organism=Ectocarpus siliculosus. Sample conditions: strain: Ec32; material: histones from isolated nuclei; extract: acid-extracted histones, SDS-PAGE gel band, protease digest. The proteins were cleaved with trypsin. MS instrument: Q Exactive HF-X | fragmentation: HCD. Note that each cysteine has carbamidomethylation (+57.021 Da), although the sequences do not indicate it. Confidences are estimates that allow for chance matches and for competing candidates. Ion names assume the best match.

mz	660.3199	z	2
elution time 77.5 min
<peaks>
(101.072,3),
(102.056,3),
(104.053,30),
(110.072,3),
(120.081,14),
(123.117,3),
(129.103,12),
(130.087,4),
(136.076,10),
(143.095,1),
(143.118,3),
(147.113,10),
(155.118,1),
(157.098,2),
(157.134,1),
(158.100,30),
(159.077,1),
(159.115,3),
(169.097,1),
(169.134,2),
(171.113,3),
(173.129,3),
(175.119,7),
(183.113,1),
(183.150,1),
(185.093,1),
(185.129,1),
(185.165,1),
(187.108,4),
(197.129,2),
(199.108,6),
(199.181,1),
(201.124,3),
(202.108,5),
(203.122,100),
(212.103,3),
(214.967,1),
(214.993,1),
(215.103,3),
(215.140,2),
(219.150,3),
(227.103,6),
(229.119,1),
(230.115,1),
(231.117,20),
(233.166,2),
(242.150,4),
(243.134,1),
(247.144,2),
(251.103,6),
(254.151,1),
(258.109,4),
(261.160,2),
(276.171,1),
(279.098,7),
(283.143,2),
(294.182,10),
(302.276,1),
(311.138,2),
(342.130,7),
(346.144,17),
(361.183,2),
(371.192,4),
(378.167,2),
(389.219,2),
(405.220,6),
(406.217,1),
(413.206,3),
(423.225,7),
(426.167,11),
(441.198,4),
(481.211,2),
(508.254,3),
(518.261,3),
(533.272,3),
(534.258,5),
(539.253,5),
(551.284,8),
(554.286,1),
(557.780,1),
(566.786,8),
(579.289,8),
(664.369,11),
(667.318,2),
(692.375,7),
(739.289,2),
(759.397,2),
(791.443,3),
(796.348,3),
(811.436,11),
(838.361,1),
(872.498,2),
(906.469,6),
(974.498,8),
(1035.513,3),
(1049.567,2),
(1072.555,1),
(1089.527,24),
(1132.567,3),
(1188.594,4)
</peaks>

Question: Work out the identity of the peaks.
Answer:
m/z 147.113: y1 +K
m/z 294.182: y2 +F
m/z 423.225: y3 +E
m/z 551.284: y4 +Q
m/z 664.369: y5 +L
m/z 811.436: y6 +F
m/z 406.217: y6^2
m/z 974.498: y7 +Y
m/z 1089.527: y8 +D
m/z 1188.594: y9 +V
m/z 231.117: b2 +MV
m/z 346.144: b3 +D
m/z 129.103: y1-H2O
m/z 130.087: y1-NH3
m/z 276.171: y2-H2O
m/z 533.272: y4-H2O
m/z 534.258: y4-NH3
m/z 203.122: a2
m/z 215.103: int(VD)
m/z 230.115: int(QE-CO)
m/z 233.166: int(FL-CO)
m/z 242.150: int(LQ)
m/z 251.103: int(DY-CO)
m/z 258.109: int(QE)
m/z 261.160: int(FL)
m/z 279.098: int(DY)
m/z 283.143: int(YF-CO)
m/z 311.138: int(YF)
m/z 371.192: int(LQE)
m/z 378.167: int(VDY)
m/z 389.219: int(FLQ)
m/z 426.167: int(DYF)
m/z 518.261: int(FLQE)
m/z 539.253: int(DYFL)
m/z 101.072: imm(Q)
m/z 102.056: imm(E)
m/z 104.053: imm(M)
m/z 120.081: imm(F)
m/z 136.076: imm(Y)

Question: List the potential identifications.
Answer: MVDYFLQEFK [confident]
Further peaks fit a co-eluting peptide: VSPEDVLAFADR/2 at m/z 659.83, with y1 175.119, b2 187.108, y3 361.183, b4 413.206, y4 508.254, y5 579.289, y6 692.375, y7 791.443, y8 906.469, y9 1035.513, y10 1132.567